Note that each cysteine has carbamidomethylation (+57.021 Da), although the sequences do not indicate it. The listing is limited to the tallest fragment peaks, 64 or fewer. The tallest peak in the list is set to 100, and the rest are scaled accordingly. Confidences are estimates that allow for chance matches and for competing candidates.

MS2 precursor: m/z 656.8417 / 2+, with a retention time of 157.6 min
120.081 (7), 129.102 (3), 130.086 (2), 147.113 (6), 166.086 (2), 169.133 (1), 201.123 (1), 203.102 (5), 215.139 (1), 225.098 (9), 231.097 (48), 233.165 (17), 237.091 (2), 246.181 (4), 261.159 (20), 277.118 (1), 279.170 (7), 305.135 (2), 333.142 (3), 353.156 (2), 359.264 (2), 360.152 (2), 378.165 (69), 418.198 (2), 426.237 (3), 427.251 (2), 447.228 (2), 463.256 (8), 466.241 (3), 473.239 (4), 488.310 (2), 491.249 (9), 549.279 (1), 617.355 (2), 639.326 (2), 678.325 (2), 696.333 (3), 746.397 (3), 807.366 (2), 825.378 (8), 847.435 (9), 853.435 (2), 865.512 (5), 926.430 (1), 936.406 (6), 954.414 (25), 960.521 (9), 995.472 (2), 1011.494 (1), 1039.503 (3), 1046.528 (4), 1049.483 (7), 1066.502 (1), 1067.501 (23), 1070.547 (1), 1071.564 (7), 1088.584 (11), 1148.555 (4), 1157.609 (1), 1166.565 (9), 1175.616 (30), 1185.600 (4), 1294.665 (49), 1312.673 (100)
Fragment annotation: 147.113: y1 +K; 246.181: y2 +V; 359.264: y3 +L; 488.310: y4 +E; 617.355: y5 +E; 746.397: y6 +E; 847.435: y7 +T; 960.521: y8 +L; 1088.584: y9 +Q; 1175.616: y10 +S; 225.098: b2 +HS; 353.156: b3 +Q; 466.241: b4 +L; 696.333: b6 +TE; 825.378: b7 +E; 954.414: b8 +E; 1067.501: b9 +L; 1166.565: b10 +V; 129.102: y1-H2O; 130.086: y1-NH3; 1071.564: y9-NH3; 1157.609: y10-H2O; 549.279: b5-H2O; 678.325: b6-H2O; 807.366: b7-H2O; 936.406: b8-H2O; 1049.483: b9-H2O; 1148.555: b10-H2O; 1039.503: a9; 1312.673: p
First choice: HSQLTEEELVK
ID confidence: very strong
Theoretical neutral mass: 1311.6670 Da | Precursor error: +1.4 ppm | Share of listed intensity explained: 51% | Cleavages seen: 10 of 10 | Neutral mass: 1311.669 Da | Specificity: one end was not made by the enzyme | Order not shown by the fragments: none

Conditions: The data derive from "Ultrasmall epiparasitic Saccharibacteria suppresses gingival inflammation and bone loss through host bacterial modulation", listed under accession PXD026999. Sample origin: Schaalia odontolytica. Recorded for this sample: material: cell wall; medium: brain heart infusion (BHI) broth; time: 24 h growth; extract: mutanolysin-released cell wall proteins. enzyme=trypsin. The instrument in this experiment was Orbitrap Fusion.